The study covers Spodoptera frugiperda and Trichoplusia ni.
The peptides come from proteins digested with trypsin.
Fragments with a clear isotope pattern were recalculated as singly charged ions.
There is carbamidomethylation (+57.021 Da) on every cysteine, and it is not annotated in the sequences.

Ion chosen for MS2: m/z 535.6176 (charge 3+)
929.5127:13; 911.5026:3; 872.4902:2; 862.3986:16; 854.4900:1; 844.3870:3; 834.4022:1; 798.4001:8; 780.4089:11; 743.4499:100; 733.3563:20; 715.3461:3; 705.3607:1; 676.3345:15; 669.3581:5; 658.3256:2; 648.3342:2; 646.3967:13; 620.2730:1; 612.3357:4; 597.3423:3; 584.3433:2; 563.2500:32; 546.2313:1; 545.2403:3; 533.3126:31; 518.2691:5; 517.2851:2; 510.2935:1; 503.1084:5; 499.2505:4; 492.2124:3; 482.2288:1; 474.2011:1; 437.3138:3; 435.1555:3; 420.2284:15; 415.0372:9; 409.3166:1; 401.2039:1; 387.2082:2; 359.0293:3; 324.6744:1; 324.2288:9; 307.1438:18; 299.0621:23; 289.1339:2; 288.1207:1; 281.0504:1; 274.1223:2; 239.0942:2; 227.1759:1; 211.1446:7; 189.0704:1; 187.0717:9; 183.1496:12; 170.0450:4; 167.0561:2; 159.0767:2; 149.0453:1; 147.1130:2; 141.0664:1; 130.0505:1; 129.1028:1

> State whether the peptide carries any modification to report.
Yes, it is modified: oxidation on M2.

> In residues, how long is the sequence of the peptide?
The peptide has 14 residues.

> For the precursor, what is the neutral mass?
That works out to 1603.831 Da: (m/z − 1.00728) × 3.

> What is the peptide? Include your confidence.
KM(+15.99)TDAIGEPILLCK
How sure: 99%
Alternative assignments: none

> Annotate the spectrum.
129.10: y1-H2O; 147.11: y1; 159.08: DA-CO internal; 183.15: PI-CO internal; 187.07: DA internal; 211.14: PI internal; 227.18: IL internal; 274.12: LC internal; 288.12: TDA internal; 289.13: y2-H2O; 307.14: y2; 324.23: PIL internal; 387.21: LLC internal; 401.20: TDAI internal; 420.23: y3; 435.16: M(+15.99)TDA internal; 437.31: PILL internal; 474.20: b4-H2O; 492.21: b4; 499.25: b5-CH4SO; 533.31: y4; 545.24: b5-H2O; 563.25: b5; 597.34: PILLC internal; 612.34: b6-CH4SO; 646.40: y5; 658.33: b6-H2O; 669.36: b7-CH4SO; 676.33: b6; 705.36: a7; 715.35: b7-H2O; 733.36: b7; 743.45: y6; 798.40: b8-CH4SO; 834.40: a8; 844.39: b8-H2O; 862.40: b8; 872.49: y7; 911.50: y8-H2O; 929.51: y8

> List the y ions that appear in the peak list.
y1, y2, y3, y4, y5, y6, y7 and y8.

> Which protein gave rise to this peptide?
Asparagine--tRNA ligase, cytoplasmic (LOC113503013, A0A7E5WIQ6, Trichoplusia ni), residues 432 to 445.

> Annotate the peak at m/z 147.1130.
At m/z 147.1130 the ion is y1, which denotes the last residue (K), charge 1+.